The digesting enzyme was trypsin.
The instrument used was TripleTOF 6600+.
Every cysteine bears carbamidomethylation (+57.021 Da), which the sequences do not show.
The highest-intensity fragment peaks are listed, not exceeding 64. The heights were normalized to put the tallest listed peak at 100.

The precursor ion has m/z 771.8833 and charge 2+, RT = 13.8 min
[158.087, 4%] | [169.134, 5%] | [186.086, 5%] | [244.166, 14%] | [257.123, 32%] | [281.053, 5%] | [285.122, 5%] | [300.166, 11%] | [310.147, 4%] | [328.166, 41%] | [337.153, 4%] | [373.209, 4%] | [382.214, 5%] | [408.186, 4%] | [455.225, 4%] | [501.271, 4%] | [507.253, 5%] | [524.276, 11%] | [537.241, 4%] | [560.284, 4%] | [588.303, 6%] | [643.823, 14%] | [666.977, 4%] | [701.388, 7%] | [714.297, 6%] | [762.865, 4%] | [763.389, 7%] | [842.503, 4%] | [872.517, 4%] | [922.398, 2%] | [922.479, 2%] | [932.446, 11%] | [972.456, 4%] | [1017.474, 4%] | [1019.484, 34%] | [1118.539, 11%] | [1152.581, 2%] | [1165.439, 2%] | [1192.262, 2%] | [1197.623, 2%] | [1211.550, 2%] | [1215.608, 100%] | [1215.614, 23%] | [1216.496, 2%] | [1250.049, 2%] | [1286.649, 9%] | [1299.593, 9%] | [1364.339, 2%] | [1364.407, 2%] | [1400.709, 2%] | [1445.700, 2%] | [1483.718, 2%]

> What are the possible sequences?
AANAPVSCALSQEPK
Estimated confidence: confident, 99%

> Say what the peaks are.
* 244.166 = y2
* 257.123 = b3
* 300.166 = a4
* 310.147 = b4-H2O
* 328.166 = b4
* 373.209 = y3
* 408.186 = b5-NH3
* 501.271 = y4
* 507.253 = b6-NH3
* 524.276 = b6
* 588.303 = y5
* 643.823 = y12^2
* 701.388 = y6
* 762.865 = precursor-H2O^2
* 932.446 = y8
* 1019.484 = y9
* 1118.539 = y10
* 1215.608 = y11
* 1286.649 = y12
* 1299.593 = b13
* 1400.709 = y13

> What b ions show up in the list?
b3, b4, b6 and b13.

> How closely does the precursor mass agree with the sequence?
The m/z should be 771.8827 in theory, so the error is +0.8 ppm.

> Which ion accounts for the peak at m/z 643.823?
The ion observed at m/z 643.823 is y12^2. It represents the last 12 residues (APVSCALSQEPK), charge 2+.

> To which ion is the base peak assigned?
m/z 1215.608 is assigned as y11, that is, the last 11 residues (PVSCALSQEPK), charge 1+.